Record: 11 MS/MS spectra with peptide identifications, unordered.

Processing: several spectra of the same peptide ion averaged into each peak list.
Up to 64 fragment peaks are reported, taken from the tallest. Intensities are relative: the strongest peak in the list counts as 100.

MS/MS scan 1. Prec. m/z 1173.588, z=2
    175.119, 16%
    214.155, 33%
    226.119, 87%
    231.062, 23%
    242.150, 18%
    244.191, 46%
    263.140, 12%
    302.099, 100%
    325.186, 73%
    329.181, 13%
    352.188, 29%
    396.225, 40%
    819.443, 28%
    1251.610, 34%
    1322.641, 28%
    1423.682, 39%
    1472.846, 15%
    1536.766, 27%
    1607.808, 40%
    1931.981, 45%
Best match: DDAIPQVALTASVMDAMLELSR
Estimated confidence: fairly confident
Mods: none
Matched intensity: 78%
Cleavages seen: 10 of 21
Residues whose order the peaks leave open: P5-V7, S12-D15, A16-S21
Labelled peaks:
ion	m/z
y1	175.119
y7	819.443
y11	1251.610
y12	1322.641
y13	1423.682
y14	1536.766
y15	1607.808
y18	1931.981
b2	231.062
b3	302.099
internal PQ	226.119
internal PQV	325.186
internal PQVA	396.225

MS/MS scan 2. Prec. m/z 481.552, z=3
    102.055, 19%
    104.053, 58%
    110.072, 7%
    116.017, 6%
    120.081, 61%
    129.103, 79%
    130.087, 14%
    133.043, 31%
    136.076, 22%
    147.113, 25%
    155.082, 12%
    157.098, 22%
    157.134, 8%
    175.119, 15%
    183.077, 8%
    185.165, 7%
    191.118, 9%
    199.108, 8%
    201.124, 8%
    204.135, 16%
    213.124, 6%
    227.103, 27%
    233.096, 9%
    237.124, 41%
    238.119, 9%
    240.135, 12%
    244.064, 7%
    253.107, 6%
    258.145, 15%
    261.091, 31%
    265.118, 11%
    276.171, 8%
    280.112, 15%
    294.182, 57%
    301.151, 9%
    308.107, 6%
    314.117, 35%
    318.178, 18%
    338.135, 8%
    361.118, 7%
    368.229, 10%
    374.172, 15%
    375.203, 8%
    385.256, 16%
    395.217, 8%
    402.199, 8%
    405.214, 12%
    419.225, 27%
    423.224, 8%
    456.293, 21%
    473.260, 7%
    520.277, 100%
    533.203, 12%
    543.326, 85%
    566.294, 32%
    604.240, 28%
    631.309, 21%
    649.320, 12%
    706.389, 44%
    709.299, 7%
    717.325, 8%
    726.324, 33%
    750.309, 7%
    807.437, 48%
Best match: DKEC[Carbamidomethyl]ALC[Carbamidomethyl]FTNGK
Estimated confidence: confident
Mods: carbamidomethylation on C4 and carbamidomethylation on C7
Matched intensity: 34%
Cleavages seen: 8 of 11
Residues whose order the peaks leave open: D1-C4
Labelled peaks:
ion	m/z
y1	147.113
y2	204.135
y3	318.178
y4	419.225
y5	566.294
y6	726.324
b4	533.203
b5	604.240
b6	717.325
y1-H2O	129.103
y1-NH3	130.087
y3-NH3	301.151
y4-NH3	402.199
y6-NH3	709.299
b2-NH3	227.103
internal EC[Carbamidomethyl]A	361.118
imm(E)	102.055
imm(F)	120.081
imm(C(cam))	133.043

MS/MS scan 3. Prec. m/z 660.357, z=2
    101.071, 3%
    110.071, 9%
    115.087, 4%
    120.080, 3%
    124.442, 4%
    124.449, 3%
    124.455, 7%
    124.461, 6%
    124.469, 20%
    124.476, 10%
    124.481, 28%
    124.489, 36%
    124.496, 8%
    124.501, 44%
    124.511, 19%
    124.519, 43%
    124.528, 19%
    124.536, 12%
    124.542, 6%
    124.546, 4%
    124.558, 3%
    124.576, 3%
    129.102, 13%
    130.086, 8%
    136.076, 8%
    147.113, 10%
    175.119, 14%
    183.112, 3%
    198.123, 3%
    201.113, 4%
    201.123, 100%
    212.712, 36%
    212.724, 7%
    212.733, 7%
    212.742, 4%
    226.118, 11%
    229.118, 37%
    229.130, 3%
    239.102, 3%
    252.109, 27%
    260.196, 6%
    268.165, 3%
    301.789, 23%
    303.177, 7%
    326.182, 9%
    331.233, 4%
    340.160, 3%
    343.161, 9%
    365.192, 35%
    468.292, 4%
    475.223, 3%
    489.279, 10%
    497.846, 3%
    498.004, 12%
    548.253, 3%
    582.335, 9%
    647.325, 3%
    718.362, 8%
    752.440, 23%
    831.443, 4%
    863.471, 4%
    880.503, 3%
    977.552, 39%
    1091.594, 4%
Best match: DINPQGINHALK
Estimated confidence: confident
Mods: none
Matched intensity: 41%
Cleavages seen: 9 of 11
Residues whose order the peaks leave open: D1-I2, G6-I7
Labelled peaks:
ion	m/z
y1	147.113
y2	260.196
y3	331.233
y4	468.292
y5	582.335
y7	752.440
y8	880.503
y9	977.552
y9++	489.279
y10	1091.594
b2	229.118
b3	343.161
y1-H2O	129.102
y1-NH3	130.086
y8-NH3	863.471
a2	201.123
internal NPQ	340.160
internal INH	365.192
internal PQGINH	647.325
imm(Q)	101.071
imm(H)	110.071

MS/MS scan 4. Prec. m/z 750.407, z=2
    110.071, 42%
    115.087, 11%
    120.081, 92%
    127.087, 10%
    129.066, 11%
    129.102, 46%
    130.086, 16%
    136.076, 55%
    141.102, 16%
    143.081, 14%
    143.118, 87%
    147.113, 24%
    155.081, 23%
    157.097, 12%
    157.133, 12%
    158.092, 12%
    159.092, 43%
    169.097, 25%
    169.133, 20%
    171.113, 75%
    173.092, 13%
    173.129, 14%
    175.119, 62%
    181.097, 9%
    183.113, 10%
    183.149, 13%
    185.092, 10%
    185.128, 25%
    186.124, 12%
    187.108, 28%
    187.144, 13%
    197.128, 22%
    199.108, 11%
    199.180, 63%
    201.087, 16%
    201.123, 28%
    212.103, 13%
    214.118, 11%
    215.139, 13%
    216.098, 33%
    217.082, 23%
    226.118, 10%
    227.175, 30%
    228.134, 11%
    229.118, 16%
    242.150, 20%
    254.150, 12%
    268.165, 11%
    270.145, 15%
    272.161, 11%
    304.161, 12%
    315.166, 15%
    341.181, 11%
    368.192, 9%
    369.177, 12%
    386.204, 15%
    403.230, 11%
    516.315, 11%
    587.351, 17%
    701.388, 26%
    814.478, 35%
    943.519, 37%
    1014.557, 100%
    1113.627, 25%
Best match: AVTN[Deamidated]VAELNALVER
Estimated confidence: confident
Mods: deamidation on N4
Matched intensity: 36%
Cleavages seen: 12 of 13
Residues whose order the peaks leave open: A1-V2
Labelled peaks:
ion	m/z
y1	175.119
y2	304.161
y3	403.230
y4	516.315
y5	587.351
y6	701.388
y7	814.478
y8	943.519
y9	1014.557
y10	1113.627
b2	171.113
b3	272.161
y1-NH3	158.092
y3-NH3	386.204
b3-H2O	254.150
b4-H2O	369.177
a2	143.118

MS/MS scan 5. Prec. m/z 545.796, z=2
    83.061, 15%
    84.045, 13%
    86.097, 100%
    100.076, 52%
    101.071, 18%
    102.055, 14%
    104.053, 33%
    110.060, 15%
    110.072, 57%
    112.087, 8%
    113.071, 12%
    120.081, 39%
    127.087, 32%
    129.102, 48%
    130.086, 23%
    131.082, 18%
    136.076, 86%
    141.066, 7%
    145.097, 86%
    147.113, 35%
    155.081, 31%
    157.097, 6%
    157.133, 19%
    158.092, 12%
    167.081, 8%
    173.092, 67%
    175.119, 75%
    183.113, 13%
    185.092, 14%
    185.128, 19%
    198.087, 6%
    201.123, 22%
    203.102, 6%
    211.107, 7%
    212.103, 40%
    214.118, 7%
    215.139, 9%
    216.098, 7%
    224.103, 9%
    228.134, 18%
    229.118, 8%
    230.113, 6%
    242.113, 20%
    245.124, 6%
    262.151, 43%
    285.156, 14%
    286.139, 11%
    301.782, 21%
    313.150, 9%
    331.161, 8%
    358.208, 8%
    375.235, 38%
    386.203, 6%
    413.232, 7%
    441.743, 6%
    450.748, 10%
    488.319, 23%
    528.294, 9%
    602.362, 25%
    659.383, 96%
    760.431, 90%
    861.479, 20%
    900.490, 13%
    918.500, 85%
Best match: ATGTTGNLISR
Estimated confidence: confident
Mods: none
Matched intensity: 59%
Cleavages seen: 9 of 10
Residues whose order the peaks leave open: A1-T2
Labelled peaks:
ion	m/z
y1	175.119
y2	262.151
y3	375.235
y4	488.319
y5	602.362
y6	659.383
y7	760.431
y8	861.479
y9	918.500
b2	173.092
b3	230.113
b4	331.161
y1-NH3	158.092
y2-NH3	245.124
y3-NH3	358.208
y9-H2O	900.490
y9-H2O++	450.748
b2-H2O	155.081
b3-H2O	212.103
b4-H2O	313.150
a2	145.097
internal IS-H2O	183.113
internal TT-H2O	185.092
internal IS	201.123
internal TT	203.102
internal NL	228.134
internal GNL	285.156
internal TGNL	386.203
imm(L/I)	86.097
imm(R-NH3)	112.087

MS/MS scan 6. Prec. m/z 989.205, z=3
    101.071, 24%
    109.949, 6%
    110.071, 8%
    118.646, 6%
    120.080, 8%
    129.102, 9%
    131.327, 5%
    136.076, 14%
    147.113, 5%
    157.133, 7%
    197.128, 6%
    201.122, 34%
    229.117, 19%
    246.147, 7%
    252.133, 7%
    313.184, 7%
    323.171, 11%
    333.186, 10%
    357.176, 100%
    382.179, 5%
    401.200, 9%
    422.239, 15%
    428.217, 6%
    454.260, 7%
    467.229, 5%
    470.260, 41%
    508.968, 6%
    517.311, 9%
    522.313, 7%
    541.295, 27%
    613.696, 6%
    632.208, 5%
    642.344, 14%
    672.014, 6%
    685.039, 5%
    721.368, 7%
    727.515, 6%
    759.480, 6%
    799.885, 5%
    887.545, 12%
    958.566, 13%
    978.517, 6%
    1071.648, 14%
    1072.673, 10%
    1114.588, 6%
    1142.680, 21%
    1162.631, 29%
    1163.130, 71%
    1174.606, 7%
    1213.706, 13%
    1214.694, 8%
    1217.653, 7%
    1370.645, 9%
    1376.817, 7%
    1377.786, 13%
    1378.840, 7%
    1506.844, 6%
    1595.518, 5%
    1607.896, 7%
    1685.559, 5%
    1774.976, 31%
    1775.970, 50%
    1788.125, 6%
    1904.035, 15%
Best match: DIQLATPPQVGAPATEYAALAELKAIASR
Estimated confidence: confident
Mods: none
Matched intensity: 67%
Cleavages seen: 12 of 28
Residues whose order the peaks leave open: D1-I2, P7-A12, P13-Y17, A21-K24, A25-I26, A27-R29
Labelled peaks:
ion	m/z
y3	333.186
y5	517.311
y9	958.566
y10	1071.648
y11	1142.680
y12	1213.706
y17	1774.976
y23++	1162.631
b2	229.117
b3	357.176
b4	470.260
b5	541.295
b6	642.344
b12-NH3	1174.606
a2	201.122
internal QLA	313.184
internal PPQ	323.171
internal PPQV	422.239
imm(Q)	101.071
imm(Y)	136.076
y23++ isotope	1163.130
y12 isotope	1214.694
y17 isotope	1775.970

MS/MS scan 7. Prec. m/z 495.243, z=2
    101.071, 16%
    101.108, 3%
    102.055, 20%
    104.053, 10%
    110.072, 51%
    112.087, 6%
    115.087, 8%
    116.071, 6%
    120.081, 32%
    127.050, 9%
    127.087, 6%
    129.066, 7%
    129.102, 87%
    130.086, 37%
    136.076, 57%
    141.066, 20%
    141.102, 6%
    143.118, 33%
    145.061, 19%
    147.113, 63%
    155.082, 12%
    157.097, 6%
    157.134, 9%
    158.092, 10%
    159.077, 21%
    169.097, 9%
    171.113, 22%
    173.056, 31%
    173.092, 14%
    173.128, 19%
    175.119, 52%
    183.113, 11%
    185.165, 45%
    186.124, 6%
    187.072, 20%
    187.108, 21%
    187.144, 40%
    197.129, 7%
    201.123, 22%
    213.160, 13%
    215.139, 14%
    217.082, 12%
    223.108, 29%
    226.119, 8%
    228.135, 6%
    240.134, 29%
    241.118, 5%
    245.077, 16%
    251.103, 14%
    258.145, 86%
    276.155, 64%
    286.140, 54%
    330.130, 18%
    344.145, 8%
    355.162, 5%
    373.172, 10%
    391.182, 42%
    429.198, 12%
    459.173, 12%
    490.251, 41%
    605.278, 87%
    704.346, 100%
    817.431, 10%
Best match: DGLVDVDEK
Estimated confidence: confident
Mods: none
Matched intensity: 60%
Cleavages seen: 7 of 8
Residues whose order the peaks leave open: D1-G2
Labelled peaks:
ion	m/z
y1	147.113
y2	276.155
y3	391.182
y4	490.251
y5	605.278
y6	704.346
y7	817.431
b2	173.056
b3	286.140
y1-H2O	129.102
y1-NH3	130.086
y3-H2O	373.172
a2	145.061
a3	258.145
internal GL-CO	143.118
internal GL	171.113
internal LV-CO	185.165
internal LV	213.160
internal DE-CO	217.082
internal DE	245.077
internal DVD	330.130
internal VDE	344.145
internal VDVD	429.198
internal DVDE	459.173
imm(K)	101.108
imm(E)	102.055

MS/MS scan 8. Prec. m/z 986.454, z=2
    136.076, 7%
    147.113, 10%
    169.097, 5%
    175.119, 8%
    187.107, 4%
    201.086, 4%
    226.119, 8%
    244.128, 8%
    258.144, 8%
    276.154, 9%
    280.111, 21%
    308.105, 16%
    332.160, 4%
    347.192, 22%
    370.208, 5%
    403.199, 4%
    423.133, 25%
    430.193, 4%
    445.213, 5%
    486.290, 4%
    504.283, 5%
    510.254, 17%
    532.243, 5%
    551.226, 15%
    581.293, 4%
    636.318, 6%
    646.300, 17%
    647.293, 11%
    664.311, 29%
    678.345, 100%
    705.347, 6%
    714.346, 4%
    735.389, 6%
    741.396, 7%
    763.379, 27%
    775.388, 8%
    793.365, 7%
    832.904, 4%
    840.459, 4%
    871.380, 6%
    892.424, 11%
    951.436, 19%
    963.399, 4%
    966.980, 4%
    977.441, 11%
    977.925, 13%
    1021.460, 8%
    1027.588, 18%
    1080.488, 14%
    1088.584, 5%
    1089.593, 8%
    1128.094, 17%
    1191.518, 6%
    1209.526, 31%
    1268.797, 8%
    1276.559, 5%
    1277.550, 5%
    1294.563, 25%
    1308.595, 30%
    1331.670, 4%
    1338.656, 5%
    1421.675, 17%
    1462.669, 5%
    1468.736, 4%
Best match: C[Carbamidomethyl]FDKLVEEGTDPAYAEK
Estimated confidence: confident
Mods: carbamidomethylation on C1
Matched intensity: 79%
Cleavages seen: 14 of 16
Residues whose order the peaks leave open: C1-F2, G9-T10
Labelled peaks:
ion	m/z
y1	147.113
y2	276.154
y3	347.192
y4	510.254
y5	581.293
y6	678.345
y7	793.365
y9	951.436
y10	1080.488
y11	1209.526
y12	1308.595
y13	1421.675
y14++	775.388
y15++	832.904
b2	308.105
b3	423.133
b4	551.226
b5	664.311
b6	763.379
b7	892.424
b8	1021.460
b11	1294.563
y2-H2O	258.144
y11-H2O	1191.518
b5-H2O	646.300
b11-H2O	1276.559
a2	280.111
a5	636.318
a6	735.389
p-H2O++	977.441
internal PA	169.097
internal AE	201.086
internal DK	244.128
internal PAY	332.160
internal PAYA	403.199
internal FDKL	504.283
internal PAYAE	532.243
imm(Y)	136.076
b5-H2O isotope	647.293
b11-H2O isotope	1277.550

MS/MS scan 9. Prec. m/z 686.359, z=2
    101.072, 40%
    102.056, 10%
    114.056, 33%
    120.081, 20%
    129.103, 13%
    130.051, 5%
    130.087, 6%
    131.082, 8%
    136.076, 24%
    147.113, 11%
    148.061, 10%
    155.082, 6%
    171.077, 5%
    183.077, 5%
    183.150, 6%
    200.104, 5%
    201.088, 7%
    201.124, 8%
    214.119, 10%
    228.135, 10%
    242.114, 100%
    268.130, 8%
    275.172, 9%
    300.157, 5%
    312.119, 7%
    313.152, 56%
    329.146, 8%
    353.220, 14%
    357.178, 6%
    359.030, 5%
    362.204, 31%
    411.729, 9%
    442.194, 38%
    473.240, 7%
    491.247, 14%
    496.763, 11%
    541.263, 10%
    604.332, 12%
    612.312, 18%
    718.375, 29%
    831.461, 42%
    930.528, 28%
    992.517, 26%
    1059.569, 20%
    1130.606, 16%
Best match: [Acetyl]-AQAEVLNLESGAK
Estimated confidence: confident
Mods: acetylation on the N-terminus
Matched intensity: 76%
Cleavages seen: 11 of 12
Residues whose order the peaks leave open: G11-A12
Labelled peaks:
ion	m/z
y1	147.113
y3	275.172
y4	362.204
y5	491.247
y6	604.332
y7	718.375
y8	831.461
y9	930.528
y10	1059.569
y11	1130.606
b1	114.056
b2	242.114
b3	313.152
b4	442.194
b5	541.263
y1-H2O	129.103
y1-NH3	130.087
y2-NH3	201.124
y5-H2O	473.240
a2	214.119
internal AE-H2O	183.077
internal QA	200.104
internal AE	201.088
internal LN	228.135
internal AEV	300.157
internal QAE	329.146
internal NLE	357.178
imm(Q)	101.072
imm(E)	102.056

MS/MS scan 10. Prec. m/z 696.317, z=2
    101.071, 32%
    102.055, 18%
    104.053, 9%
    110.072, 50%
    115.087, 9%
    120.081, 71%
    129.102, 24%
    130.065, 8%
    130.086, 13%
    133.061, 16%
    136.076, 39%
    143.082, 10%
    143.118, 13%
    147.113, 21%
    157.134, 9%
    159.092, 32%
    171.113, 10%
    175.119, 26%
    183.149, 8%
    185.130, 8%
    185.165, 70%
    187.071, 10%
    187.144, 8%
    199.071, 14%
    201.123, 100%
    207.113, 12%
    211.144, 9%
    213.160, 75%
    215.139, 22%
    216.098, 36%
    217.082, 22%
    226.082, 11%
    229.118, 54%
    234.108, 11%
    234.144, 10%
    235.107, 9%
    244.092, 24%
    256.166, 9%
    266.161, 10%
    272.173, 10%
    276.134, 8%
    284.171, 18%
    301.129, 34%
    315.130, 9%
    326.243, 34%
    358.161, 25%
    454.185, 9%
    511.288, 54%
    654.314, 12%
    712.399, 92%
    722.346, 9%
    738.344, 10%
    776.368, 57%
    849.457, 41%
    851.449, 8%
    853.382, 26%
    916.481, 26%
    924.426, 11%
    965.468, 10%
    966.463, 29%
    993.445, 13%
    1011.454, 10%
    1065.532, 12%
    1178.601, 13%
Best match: DLELGGHMASFQS
Estimated confidence: confident
Mods: none
Matched intensity: 33%
Cleavages seen: 7 of 12
Residues whose order the peaks leave open: D1-L2, L4-H7, Q12-S13
Labelled peaks:
ion	m/z
y2	234.108
b2	229.118
b3	358.161
b7	722.346
b8	853.382
b9	924.426
b10	1011.454
y2-H2O	216.098
y2-NH3	217.082
b10-H2O	993.445
a2	201.123
imm(Q)	101.071
imm(E)	102.055
imm(M)	104.053
imm(H)	110.072
imm(F)	120.081

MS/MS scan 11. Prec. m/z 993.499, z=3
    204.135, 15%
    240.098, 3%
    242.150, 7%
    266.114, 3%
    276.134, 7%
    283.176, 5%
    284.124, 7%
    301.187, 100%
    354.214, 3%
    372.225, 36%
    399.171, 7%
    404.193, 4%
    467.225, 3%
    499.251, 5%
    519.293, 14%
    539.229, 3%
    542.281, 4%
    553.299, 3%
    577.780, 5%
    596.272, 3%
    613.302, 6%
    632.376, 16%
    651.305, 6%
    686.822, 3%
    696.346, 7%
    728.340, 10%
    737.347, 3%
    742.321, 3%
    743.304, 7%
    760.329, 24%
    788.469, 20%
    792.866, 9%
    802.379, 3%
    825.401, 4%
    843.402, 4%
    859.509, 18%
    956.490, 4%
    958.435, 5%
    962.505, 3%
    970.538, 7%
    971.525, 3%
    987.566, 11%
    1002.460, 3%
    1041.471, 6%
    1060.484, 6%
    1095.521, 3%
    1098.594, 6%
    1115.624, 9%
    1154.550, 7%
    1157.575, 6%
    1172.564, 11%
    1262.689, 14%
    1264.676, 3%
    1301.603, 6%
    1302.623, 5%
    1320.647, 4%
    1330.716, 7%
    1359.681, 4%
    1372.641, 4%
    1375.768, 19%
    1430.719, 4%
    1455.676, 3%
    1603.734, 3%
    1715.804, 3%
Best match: AVAEGANM[Oxidation]PTTIEATELFQ[Deamidated]QAGVLFAPGK
Estimated confidence: fairly confident
Competing matches: AVAEGANM[Oxidation]PTTIEATELFQQ[Deamidated]AGVLFAPGK - doubtful
Same sequence; the site is what is uncertain.
Mods: oxidation on M8 and deamidation on Q19
Matched intensity: 63%
Cleavages seen: 16 of 28
Residues whose order the peaks leave open: A1-A3, E4-A6, N7-M8, P9-T10, T11-I12, T15-L17, F18-Q19, G22-V23, G28-K29
Labelled peaks (first sequence):
ion	m/z
y2	204.135
y3	301.187
y4	372.225
y5	519.293
y6	632.376
y8	788.469
y9	859.509
y10	987.566
b3	242.150
b6	499.251
b8	760.329
b10	958.435
b12	1172.564
b13	1301.603
b14	1372.641
b17	1715.804
y3-H2O	283.176
y4-H2O	354.214
y10-NH3	970.538
b7-NH3	596.272
b8-H2O	742.321
b8-NH3	743.304
b11-H2O	1041.471
b12-H2O	1154.550
b15-H2O	1455.676
internal PTTIE	542.281
b13 isotope	1302.623

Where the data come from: The sample derives from Escherichia coli. Fragmentation = HCD.